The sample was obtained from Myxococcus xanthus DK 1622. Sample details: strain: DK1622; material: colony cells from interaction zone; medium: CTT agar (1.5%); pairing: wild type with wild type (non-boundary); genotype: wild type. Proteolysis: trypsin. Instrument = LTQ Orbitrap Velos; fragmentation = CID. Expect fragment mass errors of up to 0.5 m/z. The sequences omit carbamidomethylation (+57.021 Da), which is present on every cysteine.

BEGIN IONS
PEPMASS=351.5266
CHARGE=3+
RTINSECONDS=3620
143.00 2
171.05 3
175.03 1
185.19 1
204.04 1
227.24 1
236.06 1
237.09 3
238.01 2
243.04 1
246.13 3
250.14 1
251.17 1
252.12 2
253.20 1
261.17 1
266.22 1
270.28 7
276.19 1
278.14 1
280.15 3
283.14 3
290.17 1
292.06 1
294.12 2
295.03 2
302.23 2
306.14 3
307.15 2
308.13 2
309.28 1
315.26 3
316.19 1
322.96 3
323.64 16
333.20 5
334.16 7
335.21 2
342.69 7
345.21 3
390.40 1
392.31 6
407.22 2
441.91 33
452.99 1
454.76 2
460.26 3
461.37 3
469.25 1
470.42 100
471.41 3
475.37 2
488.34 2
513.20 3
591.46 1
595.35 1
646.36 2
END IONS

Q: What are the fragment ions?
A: 246.13 = y2; 345.21 = y3; 460.26 = y4; 646.36 = y5; 323.64 = y5(2+); 392.31 = y6(2+); 441.91 = y7(2+); 470.42 = y8(2+); 171.05 = b2; 270.28 = b3; 407.22 = b4

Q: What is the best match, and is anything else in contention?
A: LGVHWDVAR
Match probability: 99%

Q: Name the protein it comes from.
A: Signal peptide peptidase SppA, 36K type (sppA, Q1D9H3), residues 417 to 425.